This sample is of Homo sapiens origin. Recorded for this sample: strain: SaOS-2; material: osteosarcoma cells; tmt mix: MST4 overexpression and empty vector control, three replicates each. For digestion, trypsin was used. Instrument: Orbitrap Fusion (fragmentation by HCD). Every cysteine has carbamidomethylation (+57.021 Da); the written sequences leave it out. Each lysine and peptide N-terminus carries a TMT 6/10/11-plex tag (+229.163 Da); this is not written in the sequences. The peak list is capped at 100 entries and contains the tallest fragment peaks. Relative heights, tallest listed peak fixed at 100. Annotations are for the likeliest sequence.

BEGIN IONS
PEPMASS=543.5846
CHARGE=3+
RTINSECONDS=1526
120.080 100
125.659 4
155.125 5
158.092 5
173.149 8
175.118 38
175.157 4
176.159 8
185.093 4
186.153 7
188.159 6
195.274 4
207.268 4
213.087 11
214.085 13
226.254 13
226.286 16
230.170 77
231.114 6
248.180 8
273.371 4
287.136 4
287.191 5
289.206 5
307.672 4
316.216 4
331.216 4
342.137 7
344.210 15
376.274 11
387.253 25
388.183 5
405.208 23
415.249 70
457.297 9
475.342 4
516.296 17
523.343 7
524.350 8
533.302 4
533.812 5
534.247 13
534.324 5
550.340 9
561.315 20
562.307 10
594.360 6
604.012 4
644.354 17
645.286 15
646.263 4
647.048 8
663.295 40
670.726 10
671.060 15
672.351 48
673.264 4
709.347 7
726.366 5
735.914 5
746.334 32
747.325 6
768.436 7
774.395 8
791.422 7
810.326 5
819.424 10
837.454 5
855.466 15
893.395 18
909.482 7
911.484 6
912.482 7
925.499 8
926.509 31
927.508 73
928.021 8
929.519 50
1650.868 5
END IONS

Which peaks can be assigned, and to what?
175.118  y1
405.208  y3
534.247  y4
663.295  y5
810.326  y6
287.191  b1
344.210  b2
415.249  b3
672.351  b5
819.424  b6
158.092  y1-NH3
287.136  y2-NH3
388.183  y3-NH3
645.286  y5-H2O
646.263  y5-NH3
746.334  y6-CH4SO
893.395  y7-CH4SO
316.216  a2
387.253  a3
644.354  a5
791.422  a6
120.080  immonium F
230.170  cleaved tag

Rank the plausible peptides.
GGAEQFM[Oxidation]EETER (almost certain)

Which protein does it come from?
T-complex protein 1 subunit eta (CCT7, Q99832), residues 376 to 387.

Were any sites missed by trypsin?
Zero.

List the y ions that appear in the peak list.
y1, y3, y4, y5 and y6.